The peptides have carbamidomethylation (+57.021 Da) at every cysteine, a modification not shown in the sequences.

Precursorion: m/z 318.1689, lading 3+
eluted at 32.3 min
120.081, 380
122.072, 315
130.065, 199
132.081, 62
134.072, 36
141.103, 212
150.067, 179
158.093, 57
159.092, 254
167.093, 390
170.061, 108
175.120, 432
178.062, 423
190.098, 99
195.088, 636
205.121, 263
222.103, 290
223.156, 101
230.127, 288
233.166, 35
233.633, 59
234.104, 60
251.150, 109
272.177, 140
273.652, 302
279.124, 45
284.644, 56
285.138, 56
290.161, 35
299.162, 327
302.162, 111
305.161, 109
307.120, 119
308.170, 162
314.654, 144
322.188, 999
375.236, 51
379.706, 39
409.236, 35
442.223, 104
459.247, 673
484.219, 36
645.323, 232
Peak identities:
  175.120 y1 +R
  322.188 y2 +F
  459.247 y3 +H
  230.127 y3^2
  645.323 y4 +W
  379.706 y5^2 +L
  299.162 y6^3 +H
  195.088 b2 +GH
  308.170 b3 +L
  158.093 y1-NH3
  305.161 y2-NH3
  442.223 y3-NH3
  314.654 y4-NH3^2
  290.161 b3-H2O
  167.093 a2
  223.156 int. HL-CO
  251.150 int. HL
  120.081 imm. F
  159.092 imm. W
Peptide: GHLWHFR, 0.99
Monoisotopic mass: 951.4828 Da
Precursor error: +2.2 ppm
Explained intensity: 62%
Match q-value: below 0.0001
Protein match: Valine--tRNA ligase (valS, Q57DG5)
Protein positions: 198-204
Species: Brucella abortus
Stretches of unproven order: none

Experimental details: The sample analysed here came from Brucella abortus. The sample: strain: 104-M; material: cells. Cleavage enzyme: trypsin. Spectrometer: Q Exactive.